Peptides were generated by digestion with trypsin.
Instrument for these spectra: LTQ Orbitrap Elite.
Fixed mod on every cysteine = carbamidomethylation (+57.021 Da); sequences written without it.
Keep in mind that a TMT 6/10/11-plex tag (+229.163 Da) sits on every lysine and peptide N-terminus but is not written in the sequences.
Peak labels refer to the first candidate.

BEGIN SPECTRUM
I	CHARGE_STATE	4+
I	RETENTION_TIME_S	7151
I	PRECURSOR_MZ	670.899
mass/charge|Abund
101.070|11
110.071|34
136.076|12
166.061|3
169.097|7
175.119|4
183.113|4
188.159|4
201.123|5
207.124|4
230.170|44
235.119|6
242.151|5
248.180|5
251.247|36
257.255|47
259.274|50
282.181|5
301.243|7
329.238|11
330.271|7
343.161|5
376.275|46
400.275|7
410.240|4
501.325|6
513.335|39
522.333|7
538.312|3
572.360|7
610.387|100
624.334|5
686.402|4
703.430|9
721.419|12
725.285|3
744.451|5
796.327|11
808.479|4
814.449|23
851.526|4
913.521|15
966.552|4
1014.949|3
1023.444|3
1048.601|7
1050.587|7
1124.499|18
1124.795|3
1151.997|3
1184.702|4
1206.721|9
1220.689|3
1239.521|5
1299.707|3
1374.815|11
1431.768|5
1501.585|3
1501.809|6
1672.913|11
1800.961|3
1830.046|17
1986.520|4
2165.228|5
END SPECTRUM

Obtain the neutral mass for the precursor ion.
In daltons, 2679.567, from (m/z − 1.00728) × 4.

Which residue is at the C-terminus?
Lysine [K].

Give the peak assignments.
101.070 -> immonium Q, 110.071 -> immonium H, 136.076 -> immonium Y, 169.097 -> PA internal, 207.124 -> PH-CO internal, 230.170 -> tag ion, 235.119 -> PH internal, 242.151 -> LQ internal, 282.181 -> PAL internal, 301.243 -> a1, 329.238 -> b1, 343.161 -> QVD internal, 376.275 -> y1, 400.275 -> b2, 410.240 -> PALQ internal, 501.325 -> b3, 513.335 -> y2, 522.333 -> b6^2+, 572.360 -> b4, 610.387 -> y3, 624.334 -> PALQVD internal, 686.402 -> b5, 721.419 -> y4-NH3, 744.451 -> b10^2+, 808.479 -> b11^2+, 851.526 -> y5, 966.552 -> y6, 1048.601 -> y7-NH3, 1206.721 -> b7, 1374.815 -> b9, 1830.046 -> b13

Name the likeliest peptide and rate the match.
- VATANKYPALQVDLQPHK: 99%

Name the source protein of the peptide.
H15 domain-containing protein (MGAL_10B093804, A0A8B6DHD7), residues 189 to 206.